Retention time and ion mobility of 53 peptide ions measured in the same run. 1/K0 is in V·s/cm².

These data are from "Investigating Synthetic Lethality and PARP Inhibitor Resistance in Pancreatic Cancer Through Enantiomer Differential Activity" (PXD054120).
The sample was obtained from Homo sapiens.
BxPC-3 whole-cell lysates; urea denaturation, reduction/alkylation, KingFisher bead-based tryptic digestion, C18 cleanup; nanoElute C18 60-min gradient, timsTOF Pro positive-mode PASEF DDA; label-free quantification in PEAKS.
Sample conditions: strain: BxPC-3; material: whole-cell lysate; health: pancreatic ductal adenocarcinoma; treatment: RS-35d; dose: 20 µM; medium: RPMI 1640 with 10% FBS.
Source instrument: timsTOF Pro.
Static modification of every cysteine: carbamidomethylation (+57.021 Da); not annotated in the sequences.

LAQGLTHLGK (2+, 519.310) RT 19.3 min; 1/K0 = 0.887
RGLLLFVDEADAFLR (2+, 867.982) RT 53.6 min; 1/K0 = 1.112
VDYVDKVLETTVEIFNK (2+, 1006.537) RT 57.4 min; 1/K0 = 1.227
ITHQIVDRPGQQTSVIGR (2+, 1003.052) RT 20.7 min; 1/K0 = 1.185
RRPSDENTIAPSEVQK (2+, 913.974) RT 15.2 min; 1/K0 = 1.090
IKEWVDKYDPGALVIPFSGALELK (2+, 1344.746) RT 50.6 min; 1/K0 = 1.368
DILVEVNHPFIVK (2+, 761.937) RT 40.0 min; 1/K0 = 1.071
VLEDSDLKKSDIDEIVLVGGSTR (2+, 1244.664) RT 37.5 min; 1/K0 = 1.283
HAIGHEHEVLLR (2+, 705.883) RT 14.8 min; 1/K0 = 1.009
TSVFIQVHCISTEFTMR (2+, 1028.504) RT 42.9 min; 1/K0 = 1.255
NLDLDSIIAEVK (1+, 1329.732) RT 50.1 min; 1/K0 = 1.161
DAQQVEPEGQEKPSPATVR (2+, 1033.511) RT 19.4 min; 1/K0 = 1.168
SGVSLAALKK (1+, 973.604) RT 20.9 min; 1/K0 = 1.150
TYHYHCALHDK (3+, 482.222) RT 10.7 min; 1/K0 = 0.770
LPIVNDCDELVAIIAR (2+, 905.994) RT 51.8 min; 1/K0 = 1.177
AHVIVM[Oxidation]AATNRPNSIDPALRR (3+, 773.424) RT 22.5 min; 1/K0 = 0.958
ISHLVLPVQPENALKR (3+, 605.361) RT 31.8 min; 1/K0 = 0.931
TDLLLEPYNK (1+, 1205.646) RT 34.2 min; 1/K0 = 1.261
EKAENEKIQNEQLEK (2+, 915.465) RT 13.9 min; 1/K0 = 1.091
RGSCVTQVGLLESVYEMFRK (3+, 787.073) RT 49.9 min; 1/K0 = 1.032
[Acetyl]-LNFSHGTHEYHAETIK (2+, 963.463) RT 19.9 min; 1/K0 = 1.176
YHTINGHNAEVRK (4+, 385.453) RT 10.8 min; 1/K0 = 0.698
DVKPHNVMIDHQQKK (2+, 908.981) RT 12.2 min; 1/K0 = 1.091
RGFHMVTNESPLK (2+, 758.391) RT 22.4 min; 1/K0 = 1.029
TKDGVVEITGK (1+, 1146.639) RT 17.1 min; 1/K0 = 1.131
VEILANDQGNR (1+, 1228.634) RT 20.3 min; 1/K0 = 1.240
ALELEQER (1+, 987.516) RT 20.9 min; 1/K0 = 1.302
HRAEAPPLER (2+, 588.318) RT 12.1 min; 1/K0 = 0.898
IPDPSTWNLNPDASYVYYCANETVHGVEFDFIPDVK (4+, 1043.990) RT 58.7 min; 1/K0 = 1.165
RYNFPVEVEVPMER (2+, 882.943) RT 38.3 min; 1/K0 = 1.102
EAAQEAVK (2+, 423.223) RT 8.2 min; 1/K0 = 0.800
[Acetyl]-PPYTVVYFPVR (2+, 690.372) RT 44.0 min; 1/K0 = 0.990
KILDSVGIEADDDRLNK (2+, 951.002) RT 28.1 min; 1/K0 = 1.147
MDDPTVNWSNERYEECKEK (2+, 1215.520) RT 24.9 min; 1/K0 = 1.216
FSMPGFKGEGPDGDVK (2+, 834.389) RT 31.3 min; 1/K0 = 1.054
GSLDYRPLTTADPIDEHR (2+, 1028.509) RT 30.3 min; 1/K0 = 1.162
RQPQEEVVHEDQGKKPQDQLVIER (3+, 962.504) RT 20.6 min; 1/K0 = 1.012
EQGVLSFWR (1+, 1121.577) RT 41.5 min; 1/K0 = 1.225
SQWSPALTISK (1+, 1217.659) RT 32.6 min; 1/K0 = 1.266
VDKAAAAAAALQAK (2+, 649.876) RT 20.3 min; 1/K0 = 0.960
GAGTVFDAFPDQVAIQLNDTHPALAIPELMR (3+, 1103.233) RT 57.6 min; 1/K0 = 1.120
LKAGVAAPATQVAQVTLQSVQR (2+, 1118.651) RT 36.1 min; 1/K0 = 1.267
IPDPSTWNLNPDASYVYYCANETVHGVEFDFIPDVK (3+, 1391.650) RT 58.6 min; 1/K0 = 1.198
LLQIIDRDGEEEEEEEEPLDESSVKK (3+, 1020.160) RT 33.0 min; 1/K0 = 1.147
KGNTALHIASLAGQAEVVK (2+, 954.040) RT 28.8 min; 1/K0 = 1.173
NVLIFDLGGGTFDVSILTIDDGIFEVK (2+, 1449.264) RT 59.0 min; 1/K0 = 1.380
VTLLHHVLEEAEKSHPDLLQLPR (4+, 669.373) RT 42.5 min; 1/K0 = 0.975
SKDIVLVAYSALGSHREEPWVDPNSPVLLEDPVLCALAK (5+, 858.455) RT 55.5 min; 1/K0 = 1.100
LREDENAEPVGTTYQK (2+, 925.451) RT 18.7 min; 1/K0 = 1.101
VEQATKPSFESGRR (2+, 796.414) RT 13.4 min; 1/K0 = 1.031
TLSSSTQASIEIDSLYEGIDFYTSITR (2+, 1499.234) RT 58.9 min; 1/K0 = 1.388
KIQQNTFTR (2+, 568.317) RT 13.3 min; 1/K0 = 0.912
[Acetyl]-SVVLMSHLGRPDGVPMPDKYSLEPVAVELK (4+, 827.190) RT 43.4 min; 1/K0 = 1.099